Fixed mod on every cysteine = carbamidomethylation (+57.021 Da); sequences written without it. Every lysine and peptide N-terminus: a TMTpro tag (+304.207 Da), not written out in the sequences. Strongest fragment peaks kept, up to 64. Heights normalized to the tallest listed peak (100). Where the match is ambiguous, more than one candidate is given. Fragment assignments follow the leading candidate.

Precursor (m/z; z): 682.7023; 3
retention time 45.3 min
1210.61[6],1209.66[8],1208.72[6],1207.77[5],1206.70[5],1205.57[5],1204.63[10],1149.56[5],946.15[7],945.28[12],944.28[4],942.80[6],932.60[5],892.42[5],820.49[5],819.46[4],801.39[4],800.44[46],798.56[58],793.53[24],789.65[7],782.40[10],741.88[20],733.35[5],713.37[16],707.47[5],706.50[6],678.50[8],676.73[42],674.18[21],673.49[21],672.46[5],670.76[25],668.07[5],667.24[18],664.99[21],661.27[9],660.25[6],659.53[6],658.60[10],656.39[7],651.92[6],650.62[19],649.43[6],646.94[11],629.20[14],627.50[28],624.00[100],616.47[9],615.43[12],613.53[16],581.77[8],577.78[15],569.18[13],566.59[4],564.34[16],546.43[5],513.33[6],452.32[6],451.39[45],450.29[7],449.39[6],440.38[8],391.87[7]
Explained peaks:
mz,ion
440.38,b(6)-H2O^2
449.39,b(6)^2
451.39,y(1)
452.32,y(1)+i
513.33,b(2)
546.43,y(2)-H2O
564.34,y(2)
577.78,b(8)^2
624.00,y(8)^2
627.50,b(9)^2
658.60,y(9)-H2O^2
667.24,y(9)^2
676.73,precursor-H2O^3
678.50,y(3)
713.37,b(4)
741.88,b(11)^2
782.40,b(5)-H2O
793.53,y(4)
798.56,b(12)^2
800.44,b(5)
801.39,b(5)+i
1149.56,y(7)
Proposed peptide: AHAESPPCVDNLK
Certainty: high
Intensity explained: 57% | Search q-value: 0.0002 | Protein match: Calcium uptake protein 1, mitochondrial (MICU1, Q9BPX6) | Location: 55-67 | Observed mass: 2045.085 Da | Order not fixed by the main ion series: A1-H2, A3-E4, P7-C8

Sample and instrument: Origin (species): Homo sapiens. The sample: material: cultured cells; health: pancreatic ductal adenocarcinoma (KRAS mutant); extract: total peptides (global proteome); multiplexed conditions: SCH772984 1 uM vs vehicle (DMSO), 1 h and 24 h; fraction: 16. Protease for the digest: trypsin. These are CID spectra acquired on Orbitrap Fusion Lumos. Fragments were measured at unit resolution, so match them within 0.5 m/z.